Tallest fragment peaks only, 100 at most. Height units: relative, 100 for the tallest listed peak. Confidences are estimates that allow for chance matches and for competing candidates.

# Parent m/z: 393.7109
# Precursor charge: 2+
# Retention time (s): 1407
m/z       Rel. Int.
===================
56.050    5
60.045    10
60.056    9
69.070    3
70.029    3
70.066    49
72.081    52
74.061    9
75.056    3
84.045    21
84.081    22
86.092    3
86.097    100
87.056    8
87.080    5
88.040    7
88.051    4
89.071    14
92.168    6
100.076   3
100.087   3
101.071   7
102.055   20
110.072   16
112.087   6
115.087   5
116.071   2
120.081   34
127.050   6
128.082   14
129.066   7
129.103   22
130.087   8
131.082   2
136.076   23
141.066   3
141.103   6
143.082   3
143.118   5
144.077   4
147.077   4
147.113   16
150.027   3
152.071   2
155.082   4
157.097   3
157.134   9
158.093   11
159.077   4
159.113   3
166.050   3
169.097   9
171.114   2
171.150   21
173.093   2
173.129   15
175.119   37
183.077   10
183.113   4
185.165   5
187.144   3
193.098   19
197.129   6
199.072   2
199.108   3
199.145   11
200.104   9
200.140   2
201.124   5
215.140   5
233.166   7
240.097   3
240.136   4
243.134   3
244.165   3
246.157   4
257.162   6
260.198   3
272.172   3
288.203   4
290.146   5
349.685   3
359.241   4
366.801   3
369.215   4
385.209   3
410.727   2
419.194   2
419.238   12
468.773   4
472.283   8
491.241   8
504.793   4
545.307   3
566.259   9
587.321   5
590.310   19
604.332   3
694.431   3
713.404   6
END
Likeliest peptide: QADLSPR
Conf.: 0.85
Modified residues: none | Monoisotopic mass: 785.4032 Da | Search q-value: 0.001 | Protein match: Ciliary microtubule inner protein 3 (Cimip3, Q8K168) | Species: Mus musculus | Precursor neutral mass: 785.407 Da
Fragment ions: imm. L/I = 86.097; imm. P = 70.066; y1 = 175.119; imm. Q-NH3 = 84.045; y1-NH3 = 158.093; imm. S = 60.045; b2-NH3 = 183.077; b2 = 200.104; y4 = 472.283; imm. D = 88.040; a1 = 101.071; imm. R-NH3 = 112.087; y5 = 587.321; y2 = 272.172

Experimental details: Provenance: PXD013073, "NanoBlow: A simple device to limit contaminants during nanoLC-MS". The sample material stems from Mus musculus. Experimental condition: material: brain tryptic digest; dose: 100 ng peptide injected. Protein digestion was performed with trypsin. Instrument used: Q Exactive. Fragmentation used: HCD.